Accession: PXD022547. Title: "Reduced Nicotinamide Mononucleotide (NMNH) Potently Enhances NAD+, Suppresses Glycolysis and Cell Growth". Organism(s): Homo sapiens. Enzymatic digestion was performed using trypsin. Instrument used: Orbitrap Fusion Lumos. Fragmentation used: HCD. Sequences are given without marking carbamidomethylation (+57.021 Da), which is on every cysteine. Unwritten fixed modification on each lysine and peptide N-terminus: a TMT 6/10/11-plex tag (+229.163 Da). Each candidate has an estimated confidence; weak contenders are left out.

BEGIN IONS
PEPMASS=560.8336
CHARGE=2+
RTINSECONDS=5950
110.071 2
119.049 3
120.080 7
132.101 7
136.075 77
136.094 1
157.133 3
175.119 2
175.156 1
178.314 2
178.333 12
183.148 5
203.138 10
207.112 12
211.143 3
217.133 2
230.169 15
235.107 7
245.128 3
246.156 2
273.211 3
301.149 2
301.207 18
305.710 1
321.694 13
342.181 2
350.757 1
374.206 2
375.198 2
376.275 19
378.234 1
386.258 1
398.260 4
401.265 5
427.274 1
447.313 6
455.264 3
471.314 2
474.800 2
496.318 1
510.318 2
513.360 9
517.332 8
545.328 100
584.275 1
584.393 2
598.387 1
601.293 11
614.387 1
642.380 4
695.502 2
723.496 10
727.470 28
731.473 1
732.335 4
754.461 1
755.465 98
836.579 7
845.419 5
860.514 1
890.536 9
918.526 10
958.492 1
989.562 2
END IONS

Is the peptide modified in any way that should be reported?
No modifications to list.

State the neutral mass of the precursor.
Evaluating 2 × (m/z − 1.00728) gives 1119.653 Da.

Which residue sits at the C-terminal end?
Leucine or isoleucine, symbol L/I.

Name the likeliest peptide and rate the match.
{"APFPLYAL": "99%"}

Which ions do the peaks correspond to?
120.080 imm. F, 132.101 y1, 136.075 imm. Y, 183.148 int PL-CO, 203.138 y2, 207.112 int YA-CO, 211.143 int PL, 217.133 int PF-CO, 230.169 whole tag, 235.107 int YA, 245.128 int PF, 273.211 a1, 301.207 b1, 342.181 int PFP, 374.206 int PLY, 398.260 b2, 455.264 int PFPL, 517.332 a3, 545.328 b3, 614.387 a4, 642.380 b4, 727.470 a5, 755.465 b5, 890.536 a6, 918.526 b6, 989.562 b7

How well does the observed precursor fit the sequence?
Error in ppm: -0.4 (calculated m/z 560.8338).